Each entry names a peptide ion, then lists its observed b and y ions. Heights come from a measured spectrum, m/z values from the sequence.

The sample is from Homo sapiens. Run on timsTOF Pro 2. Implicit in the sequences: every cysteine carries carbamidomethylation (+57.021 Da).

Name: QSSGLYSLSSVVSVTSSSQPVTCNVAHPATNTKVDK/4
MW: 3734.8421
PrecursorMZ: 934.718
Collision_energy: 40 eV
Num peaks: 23
473.235 193 b5
636.299 363 b6
704.394 395 y6
723.331 258 b7
805.441 338 y7
828.412 741 y15++
836.415 427 b8
923.447 516 b9
926.473 999 y17++
973.531 411 y9
990.502 387 y18++
1034.018 540 y19++
1077.534 459 y20++
1109.547 266 b11
1121.050 330 y21++
1171.574 435 y22++
1181.627 306 y11
1208.616 72 b12
1221.108 733 y23++
1264.624 346 y24++
1314.158 355 y25++
1495.764 508 b15
1655.817 169 y15

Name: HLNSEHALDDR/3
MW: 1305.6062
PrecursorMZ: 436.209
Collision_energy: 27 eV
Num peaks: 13
251.150 442 b2
290.146 999 y2
365.193 442 b3
395.186 371 b7++
405.173 421 y3
452.225 392 b4
518.257 835 y4
566.755 585 b10++
581.268 549 b5
589.294 400 y5
726.353 371 y6
855.396 250 y7
942.428 300 y8

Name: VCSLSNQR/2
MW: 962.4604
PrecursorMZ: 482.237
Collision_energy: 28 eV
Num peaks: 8
260.106 64 b2
303.178 94 y2
347.138 54 b3
417.220 93 y3
504.252 650 y4
617.337 244 y5
704.369 999 y6
864.399 404 y7

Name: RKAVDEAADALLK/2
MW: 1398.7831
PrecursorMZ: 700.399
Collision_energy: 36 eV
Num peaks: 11
373.281 481 y3
455.309 684 b4
570.336 731 b5
701.419 999 y7
770.416 805 b7
830.462 361 y8
841.453 537 b8
956.480 703 b9
1027.517 83 b10
1140.601 240 b11
1253.685 611 b12

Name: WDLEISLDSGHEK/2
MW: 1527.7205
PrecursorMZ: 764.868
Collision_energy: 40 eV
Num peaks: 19
276.155 220 y2
302.114 578 b2
413.214 282 y3
415.198 203 b3
470.236 86 y4
544.240 431 b4
557.268 651 y5
657.324 193 b5
672.295 326 y6
744.356 127 b6
785.379 333 y7
857.440 78 b7
872.411 999 y8
985.495 345 y9
1114.537 335 y10
1116.521 240 b10
1227.622 220 y11
1342.649 105 y12
1382.622 54 b12